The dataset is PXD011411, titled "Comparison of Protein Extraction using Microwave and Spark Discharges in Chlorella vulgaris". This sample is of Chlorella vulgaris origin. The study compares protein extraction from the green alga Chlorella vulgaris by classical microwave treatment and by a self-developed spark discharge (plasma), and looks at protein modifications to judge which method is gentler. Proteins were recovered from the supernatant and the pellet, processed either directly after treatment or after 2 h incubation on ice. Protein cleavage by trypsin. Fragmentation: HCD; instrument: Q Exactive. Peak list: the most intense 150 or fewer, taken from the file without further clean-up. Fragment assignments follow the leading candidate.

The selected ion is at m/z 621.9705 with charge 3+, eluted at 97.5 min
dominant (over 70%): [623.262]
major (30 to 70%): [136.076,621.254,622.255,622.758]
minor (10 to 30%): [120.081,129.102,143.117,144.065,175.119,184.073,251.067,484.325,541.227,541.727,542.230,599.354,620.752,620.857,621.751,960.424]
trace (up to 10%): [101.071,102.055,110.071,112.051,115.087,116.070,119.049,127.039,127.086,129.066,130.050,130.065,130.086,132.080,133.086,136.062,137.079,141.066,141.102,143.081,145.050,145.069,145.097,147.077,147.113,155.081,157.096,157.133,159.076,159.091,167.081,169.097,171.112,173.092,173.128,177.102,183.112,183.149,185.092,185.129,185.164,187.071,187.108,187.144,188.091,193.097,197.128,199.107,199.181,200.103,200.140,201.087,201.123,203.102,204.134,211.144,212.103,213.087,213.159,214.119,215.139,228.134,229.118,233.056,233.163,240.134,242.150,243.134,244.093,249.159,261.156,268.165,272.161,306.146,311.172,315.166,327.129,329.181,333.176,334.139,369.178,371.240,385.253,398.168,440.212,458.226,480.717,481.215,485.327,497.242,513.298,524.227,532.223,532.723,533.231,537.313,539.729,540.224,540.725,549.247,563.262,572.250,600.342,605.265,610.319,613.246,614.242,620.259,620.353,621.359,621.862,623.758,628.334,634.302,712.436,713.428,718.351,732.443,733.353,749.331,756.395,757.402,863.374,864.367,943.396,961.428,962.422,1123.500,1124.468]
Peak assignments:
  147.113 y1 +K
  204.134 y2 +G
  333.176 y3 +E
  563.262 y5 +TE
  634.302 y6 +A
  749.331 y7 +D
  863.374 y8 +N
  960.424 y9 +P
  480.717 y9²⁺
  1123.500 y10 +Y
  187.071 b2 +AD
  244.093 b3 +G
  458.226 b5 +IT
  628.334 b7 +AV
  129.102 y1-H2O
  130.086 y1-NH3
  187.108 y2-NH3
  315.166 y3-H2O
  943.396 y9-NH3
  440.212 b5-H2O
  610.319 b7-H2O
  159.076 a2
  272.161 GIT internal
  327.129 PND internal
  398.168 PNDA internal
  102.055 immonium E
  136.076 immonium Y
  137.079 immonium Y isotope
  481.215 y9²⁺ isotope
  961.428 y9 isotope
Possible sequences: {"ADGITAVLYPNDATEEGK": "99%"}
Modified residues: none
Molecular formula: C80H126N20O31
Calculated mass: 1862.8898 Da
Precursor error: -0.1 ppm
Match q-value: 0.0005
Protein match: Alpha-1,4 glucan phosphorylase (D9Q98_003955, A0A9D4YXN2)
Organism: Chlorella vulgaris
Order not shown by the fragments: A1-D2, I4-T5, A6-V7, T14-E15